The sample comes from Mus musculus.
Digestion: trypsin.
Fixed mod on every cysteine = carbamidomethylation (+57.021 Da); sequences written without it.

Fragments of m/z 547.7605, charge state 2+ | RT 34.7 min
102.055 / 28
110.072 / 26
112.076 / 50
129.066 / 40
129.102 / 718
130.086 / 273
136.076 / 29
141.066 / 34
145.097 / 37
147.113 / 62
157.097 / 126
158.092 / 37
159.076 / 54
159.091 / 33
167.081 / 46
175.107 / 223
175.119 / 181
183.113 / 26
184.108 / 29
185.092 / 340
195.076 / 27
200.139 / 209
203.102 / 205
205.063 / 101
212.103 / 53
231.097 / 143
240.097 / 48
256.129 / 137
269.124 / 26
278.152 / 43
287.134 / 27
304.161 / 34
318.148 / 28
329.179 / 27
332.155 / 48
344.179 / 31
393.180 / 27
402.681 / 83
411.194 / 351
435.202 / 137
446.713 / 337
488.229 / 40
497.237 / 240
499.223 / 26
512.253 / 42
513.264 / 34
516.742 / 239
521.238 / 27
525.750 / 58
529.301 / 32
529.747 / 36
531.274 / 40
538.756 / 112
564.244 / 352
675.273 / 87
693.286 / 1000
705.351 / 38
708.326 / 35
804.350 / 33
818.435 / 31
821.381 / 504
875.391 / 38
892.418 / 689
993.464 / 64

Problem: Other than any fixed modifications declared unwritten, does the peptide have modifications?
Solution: None to report.

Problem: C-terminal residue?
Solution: Arginine (R)

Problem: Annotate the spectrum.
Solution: 175.119 y1+ +R, 304.161 y2+ +E, 435.202 y3+ +M, 564.244 y4+ +E, 693.286 y5+ +E, 821.381 y6+ +K, 411.194 y6++, 892.418 y7+ +A, 446.713 y7++, 993.464 y8+ +T, 497.237 y8++, 203.102 b2+ +TT, 531.274 b5+ +AKE, 158.092 y1-NH3+, 287.134 y2-NH3+, 675.273 y5-H2O+, 804.350 y6-NH3+, 402.681 y6-NH3++, 875.391 y7-NH3+, 488.229 y8-H2O++, 185.092 b2-H2O+, 256.129 b3-H2O+, 513.264 b5-H2O+, 175.107 a2+, 538.756 p-H2O++, 200.139 int. AK, 329.179 int. AKE, 102.055 imm(E)

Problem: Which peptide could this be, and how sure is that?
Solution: TTAKEEMER
Chance of being right: 99%
Runners-up: none close

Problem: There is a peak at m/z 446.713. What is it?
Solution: m/z 446.713 represents y7++, namely the last 7 residues (AKEEMER), charge 2+.

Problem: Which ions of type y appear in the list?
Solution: y1, y2, y3, y4, y5, y6, y7 and y8.

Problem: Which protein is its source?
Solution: Succinate dehydrogenase cytochrome b560 subunit, mitochondrial (Sdhc, Q9CZB0), residues 32 to 40.